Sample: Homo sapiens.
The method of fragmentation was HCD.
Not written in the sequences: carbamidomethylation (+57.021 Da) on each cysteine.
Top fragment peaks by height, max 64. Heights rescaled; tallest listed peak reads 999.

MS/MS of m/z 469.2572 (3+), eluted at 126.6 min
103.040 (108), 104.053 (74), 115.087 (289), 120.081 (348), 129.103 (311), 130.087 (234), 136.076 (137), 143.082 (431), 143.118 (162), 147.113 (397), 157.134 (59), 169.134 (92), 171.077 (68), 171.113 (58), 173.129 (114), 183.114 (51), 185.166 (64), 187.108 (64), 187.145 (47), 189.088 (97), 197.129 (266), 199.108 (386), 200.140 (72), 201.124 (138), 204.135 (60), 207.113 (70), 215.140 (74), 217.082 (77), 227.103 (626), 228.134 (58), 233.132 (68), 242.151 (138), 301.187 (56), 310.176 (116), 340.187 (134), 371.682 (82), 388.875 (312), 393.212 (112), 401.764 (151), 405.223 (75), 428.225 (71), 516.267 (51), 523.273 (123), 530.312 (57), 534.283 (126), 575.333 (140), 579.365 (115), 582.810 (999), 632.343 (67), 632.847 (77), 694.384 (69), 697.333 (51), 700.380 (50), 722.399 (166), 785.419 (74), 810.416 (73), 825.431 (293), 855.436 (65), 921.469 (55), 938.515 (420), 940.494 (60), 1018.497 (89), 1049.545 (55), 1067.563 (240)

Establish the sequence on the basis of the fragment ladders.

Precursor at m/z 469.2572 and 3+, hence neutral mass 1404.750 Da.

Starting from water plus a proton (19.018), the y series reads from the C-terminus:
y1 147.113: +128.095 = K
y2 310.176: +163.063 = Y
y4 579.365: +269.189 = a gap (could be L/I + R, in either order)
y5 694.384: +115.019 = D
y6 825.431: +131.047 = M
y7 938.515: +113.084 = L/I
y8 1067.563: +129.048 = E
From the last y ion to the whole peptide (MH+): 338.19 = a gap, left open

In the b series, reading runs from the N-terminus and begins at a proton (1.007):
b2 143.082: +142.075 = possibly A + A
b3 242.151: +99.069 = V

The complement of y 1067.563 lies 97.05 from b 242.151: P

Together the steps give [142.075]VPELMD[269.189]YK, with each open stretch written as its mass. Read L as L or I.

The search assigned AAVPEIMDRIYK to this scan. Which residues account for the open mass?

Gap 142.075 -> AA (142.074)
Gap 269.189 -> RI (269.185)
Calculated mass 1404.744 Da; observed 1404.750 Da.

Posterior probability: 0.99
Identified fragments: 147.113 = y1, 310.176 = y2, 579.365 = y4, 694.384 = y5, 825.431 = y6, 938.515 = y7, 1067.563 = y8, 534.283 = y8++, 582.810 = y9++, 388.875 = y9+++, 632.343 = y10++, 143.082 = b2, 242.151 = b3, 129.103 = y1-H2O, 130.087 = y1-NH3, 1049.545 = y8-H2O, 115.087 = a2, 143.118 = AV-CO internal, 169.134 = VP-CO internal, 171.113 = AV internal, 197.129 = VP internal, 199.108 = PE-CO internal, 227.103 = PE internal, 340.187 = PEI internal, 104.053 = immonium M, 136.076 = immonium Y, 632.847 = y10++ 13C